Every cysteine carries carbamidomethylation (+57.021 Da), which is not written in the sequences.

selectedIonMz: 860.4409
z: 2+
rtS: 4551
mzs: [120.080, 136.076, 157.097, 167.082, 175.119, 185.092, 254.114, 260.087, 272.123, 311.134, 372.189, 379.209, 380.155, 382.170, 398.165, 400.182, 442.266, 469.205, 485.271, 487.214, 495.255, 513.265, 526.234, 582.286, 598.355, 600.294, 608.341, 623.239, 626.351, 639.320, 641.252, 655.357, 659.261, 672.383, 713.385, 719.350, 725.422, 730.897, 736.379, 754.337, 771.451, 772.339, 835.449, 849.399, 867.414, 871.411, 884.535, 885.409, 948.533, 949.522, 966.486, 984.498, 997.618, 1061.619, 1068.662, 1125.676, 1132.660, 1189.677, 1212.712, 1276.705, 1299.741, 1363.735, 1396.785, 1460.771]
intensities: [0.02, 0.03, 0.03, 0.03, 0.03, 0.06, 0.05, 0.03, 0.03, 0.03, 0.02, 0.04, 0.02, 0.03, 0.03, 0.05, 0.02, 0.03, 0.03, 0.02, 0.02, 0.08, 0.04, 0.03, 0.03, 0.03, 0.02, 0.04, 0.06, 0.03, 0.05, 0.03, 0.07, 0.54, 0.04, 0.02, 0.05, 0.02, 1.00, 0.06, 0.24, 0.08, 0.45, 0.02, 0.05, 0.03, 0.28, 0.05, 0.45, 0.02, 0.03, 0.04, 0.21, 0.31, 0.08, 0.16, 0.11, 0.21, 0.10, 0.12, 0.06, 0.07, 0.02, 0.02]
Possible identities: {"GDSPSSGALLVPLM[+15.9949]GFR": "99%"}
PTMs: oxidation on M14
Molecular formula: C75H122N20O24S
Calculated monoisotopic mass: 1718.8662 Da
Precursor mass error: +0.6 ppm
Backbone bonds with an ion: 12 of 16
Observed mass: 1718.867 Da
Residues whose order the peaks leave open: G1-S3, L13-M14, G15-F16
Ions assigned:
y1 175.119
y3 379.209
y5 639.320
y6 736.379
y7 835.449
y8 948.533
y9 1061.619
y10 1132.660
y11 1189.677
y12 1276.705
y13 1363.735
y14 1460.771
y14++ 730.897
b3 260.087
b8 659.261
b9 772.339
b11 984.498
y6-CH4SO 672.383
y6-NH3 719.350
y7-CH4SO 771.451
y8-CH4SO 884.535
y9-CH4SO 997.618
y10-CH4SO 1068.662
y11-CH4SO 1125.676
y12-CH4SO 1212.712
y13-CH4SO 1299.741
y14-CH4SO 1396.785
b8-H2O 641.252
b9-H2O 754.337
b10-H2O 867.414
b11-H2O 966.486
int SP-CO 157.097
int SP-H2O 167.082
int SP 185.092
int SPS-H2O 254.114
int SPS 272.123
int PSSGA 400.182
int PSSGAL 513.265
imm F 120.080

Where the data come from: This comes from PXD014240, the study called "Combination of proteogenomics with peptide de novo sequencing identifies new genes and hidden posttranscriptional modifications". The sample derives from Sordaria macrospora. Sample conditions: strain: R19027 (wild type); genotype: wild type; genome: PRJNA391581; material: mycelium; time: 7 days; medium: BMM liquid medium; method: trypsin digestion, pH 8. Cleavage enzyme: trypsin.